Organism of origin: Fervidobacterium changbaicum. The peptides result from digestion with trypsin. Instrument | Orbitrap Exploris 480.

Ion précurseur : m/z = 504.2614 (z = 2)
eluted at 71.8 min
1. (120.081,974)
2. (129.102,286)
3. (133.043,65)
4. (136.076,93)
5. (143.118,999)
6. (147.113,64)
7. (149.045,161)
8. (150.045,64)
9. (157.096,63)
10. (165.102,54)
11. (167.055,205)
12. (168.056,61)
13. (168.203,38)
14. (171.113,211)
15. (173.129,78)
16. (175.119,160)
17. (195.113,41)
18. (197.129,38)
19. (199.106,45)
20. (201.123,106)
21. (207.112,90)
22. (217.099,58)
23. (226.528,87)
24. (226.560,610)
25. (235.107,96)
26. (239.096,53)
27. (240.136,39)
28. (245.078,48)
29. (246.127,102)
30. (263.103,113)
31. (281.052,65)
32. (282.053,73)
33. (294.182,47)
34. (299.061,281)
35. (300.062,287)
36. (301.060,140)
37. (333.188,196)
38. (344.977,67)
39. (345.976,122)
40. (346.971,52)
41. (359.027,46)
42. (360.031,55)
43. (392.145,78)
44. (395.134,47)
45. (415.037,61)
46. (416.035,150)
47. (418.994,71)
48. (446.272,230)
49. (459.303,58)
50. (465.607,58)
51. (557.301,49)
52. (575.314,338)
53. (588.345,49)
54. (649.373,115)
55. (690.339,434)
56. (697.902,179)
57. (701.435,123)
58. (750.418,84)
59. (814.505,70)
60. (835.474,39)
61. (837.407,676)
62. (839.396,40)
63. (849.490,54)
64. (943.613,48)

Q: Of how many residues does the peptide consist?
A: 9 residues in total.

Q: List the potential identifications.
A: GIFDELGTR (confidence 0.99)

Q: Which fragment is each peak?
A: {"Imm-F": 120.081, "a2": 143.118, "b2": 171.113, "y1": 175.119, "int(FD-CO)": 235.107, "int(DE)": 245.078, "int(FD)": 263.103, "y3": 333.188, "int(FDE)": 392.145, "y4": 446.272, "y5-H2O": 557.301, "y5": 575.314, "y6": 690.339, "y7": 837.407}

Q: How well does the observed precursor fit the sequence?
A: By calculation the m/z is 504.2615, which means an error of -0.1 ppm.

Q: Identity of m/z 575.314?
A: That's y5 at m/z 575.314, in other words the last 5 residues (ELGTR), charge 1+.

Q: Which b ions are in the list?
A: b2.